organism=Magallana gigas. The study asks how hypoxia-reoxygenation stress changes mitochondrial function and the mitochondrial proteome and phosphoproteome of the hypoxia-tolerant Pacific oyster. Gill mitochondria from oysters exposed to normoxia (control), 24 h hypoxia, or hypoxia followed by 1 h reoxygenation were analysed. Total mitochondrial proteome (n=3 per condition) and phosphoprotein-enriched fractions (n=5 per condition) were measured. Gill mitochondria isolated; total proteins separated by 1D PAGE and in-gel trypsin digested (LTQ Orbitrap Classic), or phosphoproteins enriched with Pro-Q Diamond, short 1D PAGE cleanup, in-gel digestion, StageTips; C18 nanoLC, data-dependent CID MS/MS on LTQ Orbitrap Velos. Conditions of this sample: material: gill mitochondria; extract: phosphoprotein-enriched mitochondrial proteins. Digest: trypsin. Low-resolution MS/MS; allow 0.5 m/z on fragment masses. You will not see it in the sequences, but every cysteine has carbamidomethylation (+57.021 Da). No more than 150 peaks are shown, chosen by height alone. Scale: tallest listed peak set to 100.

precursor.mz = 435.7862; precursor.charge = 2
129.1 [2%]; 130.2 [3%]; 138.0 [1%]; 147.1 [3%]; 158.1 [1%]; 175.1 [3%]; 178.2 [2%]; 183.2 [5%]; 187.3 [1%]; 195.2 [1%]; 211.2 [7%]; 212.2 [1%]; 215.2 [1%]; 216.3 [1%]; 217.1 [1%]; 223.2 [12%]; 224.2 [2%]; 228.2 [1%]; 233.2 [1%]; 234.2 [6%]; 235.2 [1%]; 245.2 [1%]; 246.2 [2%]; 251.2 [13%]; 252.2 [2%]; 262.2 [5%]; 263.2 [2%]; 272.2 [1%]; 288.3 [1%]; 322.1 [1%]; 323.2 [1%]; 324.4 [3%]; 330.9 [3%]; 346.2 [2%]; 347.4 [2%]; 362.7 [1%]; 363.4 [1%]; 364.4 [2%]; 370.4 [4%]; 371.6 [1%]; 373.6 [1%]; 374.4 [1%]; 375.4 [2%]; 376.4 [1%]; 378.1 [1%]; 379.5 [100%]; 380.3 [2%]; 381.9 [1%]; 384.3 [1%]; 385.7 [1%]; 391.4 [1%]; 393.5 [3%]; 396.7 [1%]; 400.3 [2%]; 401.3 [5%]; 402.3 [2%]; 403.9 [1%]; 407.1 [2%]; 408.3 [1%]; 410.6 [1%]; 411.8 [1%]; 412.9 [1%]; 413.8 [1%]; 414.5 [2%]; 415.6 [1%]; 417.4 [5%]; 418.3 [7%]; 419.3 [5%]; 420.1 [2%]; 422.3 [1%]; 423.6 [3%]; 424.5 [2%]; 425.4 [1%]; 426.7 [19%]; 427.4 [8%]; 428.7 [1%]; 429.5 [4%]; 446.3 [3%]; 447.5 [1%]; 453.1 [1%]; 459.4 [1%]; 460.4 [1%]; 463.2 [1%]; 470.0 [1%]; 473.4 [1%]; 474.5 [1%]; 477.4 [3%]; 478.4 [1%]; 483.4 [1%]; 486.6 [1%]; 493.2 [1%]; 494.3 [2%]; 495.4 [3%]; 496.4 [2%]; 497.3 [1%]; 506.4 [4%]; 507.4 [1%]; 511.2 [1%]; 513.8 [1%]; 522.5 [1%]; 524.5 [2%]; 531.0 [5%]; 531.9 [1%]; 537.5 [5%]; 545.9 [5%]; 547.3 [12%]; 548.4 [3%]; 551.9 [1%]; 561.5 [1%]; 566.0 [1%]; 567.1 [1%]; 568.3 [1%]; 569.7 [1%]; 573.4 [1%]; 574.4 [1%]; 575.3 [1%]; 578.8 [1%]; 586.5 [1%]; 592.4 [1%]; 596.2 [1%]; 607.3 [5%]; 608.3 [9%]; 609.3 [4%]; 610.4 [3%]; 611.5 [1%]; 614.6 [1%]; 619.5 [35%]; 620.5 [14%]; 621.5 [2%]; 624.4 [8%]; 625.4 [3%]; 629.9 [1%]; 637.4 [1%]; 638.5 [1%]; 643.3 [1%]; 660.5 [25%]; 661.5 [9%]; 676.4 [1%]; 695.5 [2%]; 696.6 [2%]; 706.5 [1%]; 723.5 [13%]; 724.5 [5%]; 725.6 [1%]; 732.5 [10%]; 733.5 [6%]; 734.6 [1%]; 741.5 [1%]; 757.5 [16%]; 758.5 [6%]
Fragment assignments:
ion	m/z
y1+ +K	147.1
y2+ +S	234.2
y4+ +VL	446.3
y5+ +T	547.3
y6+ +L	660.5
y7+ +P	757.5
y7++	379.5
b2+ +LP	211.2
y1-NH3+	130.2
b5-H2O+	506.4
b6-H2O+	619.5
a2+	183.2
precursor-H2O++	426.7
y4+ 13C	447.5
b5-H2O+ 13C	507.4
y5+ 13C	548.4
b6-H2O+ 13C	620.5
y6+ 13C	661.5
y7+ 13C	758.5
Top hit: LPLTVLSK [very strong, 99%]
Mods: none; Chemical formula: C41H75N9O11; Monoisotopic mass: 869.5586 Da; Bond coverage: 6 of 7; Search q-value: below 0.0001; Observed mass: 869.558 Da; Order not shown by the fragments: V5-L6